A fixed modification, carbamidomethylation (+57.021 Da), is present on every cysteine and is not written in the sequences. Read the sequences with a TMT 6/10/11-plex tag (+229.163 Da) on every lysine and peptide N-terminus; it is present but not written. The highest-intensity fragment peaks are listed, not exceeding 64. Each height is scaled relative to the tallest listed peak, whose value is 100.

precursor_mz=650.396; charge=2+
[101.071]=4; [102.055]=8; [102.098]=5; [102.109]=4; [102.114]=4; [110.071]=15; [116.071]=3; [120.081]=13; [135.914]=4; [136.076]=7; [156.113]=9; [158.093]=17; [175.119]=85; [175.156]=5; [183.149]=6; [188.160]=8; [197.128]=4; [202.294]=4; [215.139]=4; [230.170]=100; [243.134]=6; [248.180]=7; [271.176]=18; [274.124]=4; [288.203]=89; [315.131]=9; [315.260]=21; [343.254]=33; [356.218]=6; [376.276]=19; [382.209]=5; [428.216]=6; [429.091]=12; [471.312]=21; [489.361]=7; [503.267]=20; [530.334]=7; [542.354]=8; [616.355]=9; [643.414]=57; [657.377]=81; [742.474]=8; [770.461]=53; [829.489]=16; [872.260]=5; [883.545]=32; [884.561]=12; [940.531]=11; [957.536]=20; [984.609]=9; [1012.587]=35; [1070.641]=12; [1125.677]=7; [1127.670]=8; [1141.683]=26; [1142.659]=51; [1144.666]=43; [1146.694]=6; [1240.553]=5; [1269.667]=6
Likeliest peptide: LQADLLELR
Reliability: 0.99
Modified residues: only the fixed ones | Elemental formula: C55[13C]4H103N14[15N]O17 | Theoretical neutral mass: 1298.7761 Da | Explained intensity: 65% | Backbone bonds with an ion: 8 of 8 | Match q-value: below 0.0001 | Protein: peptidylprolyl isomerase (Fkbp15, A0A8I6A7U0) | Taxon: Rattus norvegicus
Peak assignments:
mz,ion
230.170,intact tag
288.203,y2+
175.119,y1+
657.377,b4+
643.414,y5+
770.461,b5+
1012.587,b7+
343.254,b1+
883.545,b6+
315.260,a1+
471.312,b2+
957.536,y8+
271.176,y2-NH3+
158.093,y1-NH3+
315.131,int. QAD
102.055,Imm-E
542.354,b3+
1125.677,b8+
530.334,y4+
356.218,int. LLE
428.216,int. QADL
243.134,int. LE
215.139,int. LE-CO
101.071,Imm-Q

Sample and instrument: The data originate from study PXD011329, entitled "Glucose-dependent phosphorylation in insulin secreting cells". The biological source of the sample is Rattus norvegicus. Recorded for this sample: strain: INS-1E; material: cell lysate; medium: Krebs-Ringer bicarbonate HEPES buffer; multiplexed conditions: high glucose 16.7 mM and low glucose 2.5 mM at 5, 30 and 60 min. Proteins were proteolysed with trypsin. Spectra from LTQ Orbitrap Elite.